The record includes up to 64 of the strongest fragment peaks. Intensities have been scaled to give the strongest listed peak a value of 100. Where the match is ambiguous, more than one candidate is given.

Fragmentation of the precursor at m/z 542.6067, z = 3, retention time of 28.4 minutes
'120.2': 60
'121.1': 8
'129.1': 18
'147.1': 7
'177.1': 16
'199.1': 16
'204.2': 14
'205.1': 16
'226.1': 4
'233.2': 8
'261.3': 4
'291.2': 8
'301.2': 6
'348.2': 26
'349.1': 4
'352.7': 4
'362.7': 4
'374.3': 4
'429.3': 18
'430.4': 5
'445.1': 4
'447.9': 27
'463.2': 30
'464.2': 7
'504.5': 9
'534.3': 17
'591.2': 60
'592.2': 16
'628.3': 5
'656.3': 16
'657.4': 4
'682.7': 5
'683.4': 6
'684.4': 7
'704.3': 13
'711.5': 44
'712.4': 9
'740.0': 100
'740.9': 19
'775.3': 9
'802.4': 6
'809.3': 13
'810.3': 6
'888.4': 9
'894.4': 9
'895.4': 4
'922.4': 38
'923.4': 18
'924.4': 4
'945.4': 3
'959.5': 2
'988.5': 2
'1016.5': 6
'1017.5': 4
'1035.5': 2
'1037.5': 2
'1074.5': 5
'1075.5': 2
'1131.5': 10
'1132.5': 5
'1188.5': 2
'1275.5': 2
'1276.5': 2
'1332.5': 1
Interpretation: FGGGNRYGLIGAN[Deamidated]GSGK (prob. 98%)
Monoisotopic mass: 1624.7958 Da | Bond coverage: 13 of 16 | Observed mass: 1624.798 Da
What each peak is:
- 120.2: imm. F
- 129.1: y1-H2O
- 147.1: y1
- 177.1: a2
- 204.2: y2
- 205.1: b2
- 291.2: y3
- 301.2: b4-H2O
- 348.2: y4
- 352.7: y8^2
- 445.1: y5-H2O
- 463.2: y5
- 464.2: y5 isotope
- 534.3: y6
- 591.2: y7
- 592.2: y7 isotope
- 682.7: y14^2
- 704.3: y8
- 711.5: y15^2
- 740.0: y16^2
- 809.3: b8
- 810.3: b8 isotope
- 922.4: b9
- 923.4: b9 isotope
- 1035.5: b10
- 1037.5: y11
- 1074.5: b11-H2O

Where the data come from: The peptides come from proteins digested with trypsin. Instrument and fragmentation method: Orbitrap Fusion, HCD. Low-resolution MS/MS; allow 0.5 m/z on fragment masses.